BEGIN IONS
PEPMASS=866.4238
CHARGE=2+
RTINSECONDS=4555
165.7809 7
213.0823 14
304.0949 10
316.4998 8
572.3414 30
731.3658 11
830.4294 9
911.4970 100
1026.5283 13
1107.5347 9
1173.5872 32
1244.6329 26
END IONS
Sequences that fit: {"LGMDAAFDPQNPTQVK": 0.90}
Calculated mass: 1730.8298 Da | Precursor error: +1.9 ppm | Bonds covered: 5 of 15 | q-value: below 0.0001 | From protein: Valine--tRNA ligase (valS, A0AAD3X5E4) | Order taken from the database: L1-A5, P9-N11, P12-K16
Peak assignments:
- 572.3414: y5
- 911.4970: y8
- 1026.5283: y9
- 1173.5872: y10
- 1244.6329: y11
- 304.0949: int. GMD

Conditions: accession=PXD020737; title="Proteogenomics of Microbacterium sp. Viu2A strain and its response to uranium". The sample comes from Microbacterium sp. Experimental condition: strain: Viu2A. Enzymatic digestion was performed using trypsin. Mass spectrometer: Q Exactive HF.